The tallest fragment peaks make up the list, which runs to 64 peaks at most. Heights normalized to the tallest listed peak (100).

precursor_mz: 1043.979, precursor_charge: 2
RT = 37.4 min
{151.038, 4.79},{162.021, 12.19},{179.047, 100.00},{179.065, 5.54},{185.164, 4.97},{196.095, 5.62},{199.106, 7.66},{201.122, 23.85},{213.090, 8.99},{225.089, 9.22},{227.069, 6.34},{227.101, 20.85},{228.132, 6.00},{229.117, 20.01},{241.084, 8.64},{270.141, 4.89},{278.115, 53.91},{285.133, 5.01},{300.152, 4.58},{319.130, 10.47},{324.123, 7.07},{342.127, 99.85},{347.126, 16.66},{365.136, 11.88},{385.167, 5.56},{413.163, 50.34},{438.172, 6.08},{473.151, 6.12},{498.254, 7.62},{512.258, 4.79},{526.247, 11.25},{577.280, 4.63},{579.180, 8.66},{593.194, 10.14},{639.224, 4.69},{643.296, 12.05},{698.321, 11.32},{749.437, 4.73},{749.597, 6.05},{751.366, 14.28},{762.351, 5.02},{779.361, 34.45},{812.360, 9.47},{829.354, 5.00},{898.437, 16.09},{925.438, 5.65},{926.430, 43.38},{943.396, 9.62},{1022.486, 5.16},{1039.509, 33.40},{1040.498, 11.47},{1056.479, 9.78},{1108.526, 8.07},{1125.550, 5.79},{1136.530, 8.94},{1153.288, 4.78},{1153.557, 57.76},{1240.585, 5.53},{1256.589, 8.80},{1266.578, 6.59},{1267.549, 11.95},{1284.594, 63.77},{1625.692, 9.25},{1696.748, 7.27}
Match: DIINGEHFINMPEDAIVC[Carbamidomethyl]
Conf.: 0.99
Modifications: carbamidomethylation on C18; Molecular formula: C90H139N23O30S2; Share of listed intensity explained: 70%; Source protein: Adenosylhomocysteinase (SAH1, P39954); Position in protein: 283-300; Neutral mass: 2085.943 Da; Termini: one end was not made by the enzyme
Peak annotations:
{151.038, 4.79} n/a,{162.021, 12.19} n/a,{179.047, 100.00} y1,{179.065, 5.54} n/a,{185.164, 4.97} n/a,{196.095, 5.62} n/a,{199.106, 7.66} int PE-28,{201.122, 23.85} a2,{213.090, 8.99} n/a,{225.089, 9.22} n/a,{227.069, 6.34} n/a,{227.101, 20.85} int PE,{228.132, 6.00} int IN,{229.117, 20.01} b2,{241.084, 8.64} n/a,{270.141, 4.89} n/a,{278.115, 53.91} y2,{285.133, 5.01} int HF,{300.152, 4.58} int DAI,{319.130, 10.47} n/a,{324.123, 7.07} n/a,{342.127, 99.85} int PED,{347.126, 16.66} n/a,{365.136, 11.88} n/a,{385.167, 5.56} n/a,{413.163, 50.34} int PEDA,{438.172, 6.08} int NGEH,{473.151, 6.12} n/a,{498.254, 7.62} n/a,{512.258, 4.79} int HFIN,{526.247, 11.25} int PEDAI,{577.280, 4.63} b10(2+),{579.180, 8.66} n/a,{593.194, 10.14} n/a,{639.224, 4.69} n/a,{643.296, 12.05} n/a,{698.321, 11.32} n/a,{749.437, 4.73} n/a,{749.597, 6.05} n/a,{751.366, 14.28} a7,{762.351, 5.02} n/a,{779.361, 34.45} b7,{812.360, 9.47} n/a,{829.354, 5.00} n/a,{898.437, 16.09} a8,{925.438, 5.65} n/a,{926.430, 43.38} b8,{943.396, 9.62} n/a,{1022.486, 5.16} b9-17,{1039.509, 33.40} b9,{1040.498, 11.47} n/a,{1056.479, 9.78} n/a,{1108.526, 8.07} n/a,{1125.550, 5.79} n/a,{1136.530, 8.94} b10-17,{1153.288, 4.78} n/a,{1153.557, 57.76} b10,{1240.585, 5.53} n/a,{1256.589, 8.80} n/a,{1266.578, 6.59} b11-18,{1267.549, 11.95} n/a,{1284.594, 63.77} b11,{1625.692, 9.25} n/a,{1696.748, 7.27} b15

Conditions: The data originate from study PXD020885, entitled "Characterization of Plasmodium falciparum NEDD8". Taxon: Saccharomyces cerevisiae. Experimental condition: strain: BY4741; material: anti-HA immunoprecipitate of cell lysate; genotype: rub1 deletion expressing HA-tagged P. falciparum NEDD8; treatment: anti-HA immunoprecipitation; medium: YPD; extract: in-gel tryptic digest. Peptides were generated by digestion with trypsin. MS instrument: Q Exactive HF | fragmentation: HCD.